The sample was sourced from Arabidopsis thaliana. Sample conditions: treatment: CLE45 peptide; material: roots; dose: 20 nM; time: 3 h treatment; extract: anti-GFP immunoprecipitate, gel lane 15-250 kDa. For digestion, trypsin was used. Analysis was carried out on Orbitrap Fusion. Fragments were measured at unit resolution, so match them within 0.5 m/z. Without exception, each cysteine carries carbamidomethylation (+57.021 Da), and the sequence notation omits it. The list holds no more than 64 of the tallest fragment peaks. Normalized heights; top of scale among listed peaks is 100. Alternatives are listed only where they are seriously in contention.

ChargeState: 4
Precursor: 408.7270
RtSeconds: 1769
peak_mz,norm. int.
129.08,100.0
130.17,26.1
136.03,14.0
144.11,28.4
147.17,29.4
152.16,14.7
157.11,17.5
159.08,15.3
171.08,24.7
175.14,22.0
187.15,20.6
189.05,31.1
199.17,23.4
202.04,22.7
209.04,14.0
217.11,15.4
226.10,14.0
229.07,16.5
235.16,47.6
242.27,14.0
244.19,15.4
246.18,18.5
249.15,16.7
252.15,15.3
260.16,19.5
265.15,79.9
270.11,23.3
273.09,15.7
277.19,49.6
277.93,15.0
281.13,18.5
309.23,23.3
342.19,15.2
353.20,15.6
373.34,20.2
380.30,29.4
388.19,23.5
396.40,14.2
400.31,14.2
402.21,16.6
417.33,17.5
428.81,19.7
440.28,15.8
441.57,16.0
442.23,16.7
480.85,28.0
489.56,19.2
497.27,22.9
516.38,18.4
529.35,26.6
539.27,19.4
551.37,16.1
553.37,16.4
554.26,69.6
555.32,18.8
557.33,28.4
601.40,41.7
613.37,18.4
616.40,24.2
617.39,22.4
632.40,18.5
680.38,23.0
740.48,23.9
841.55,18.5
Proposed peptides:
  DTLKVPHTSVGGGHVK (prob. 0.99)
Calculated monoisotopic mass: 1630.8791 Da
Explained intensity: 30%
From protein: F17A17.37 protein (ATHA2-1, Q9SFB1)
Precursor neutral mass: 1630.879 Da
Residues the ladder does not order: D1-T2, L3-V5, P6-H7, S9-V10, G13-H14
Peak labels: y1 (147.17) | y2 (246.18) | y4 (440.28) | y5 (497.27) | y6 (554.26) | y8 (740.48) | y9 (841.55) | b2 (217.11) | b5 (557.33) | b7^2 (396.40) | y1-H2O (129.08) | b5-H2O (539.27) | a2 (189.05) | a5 or y11-H2O^2 (529.35) | y6 iso1 (555.32)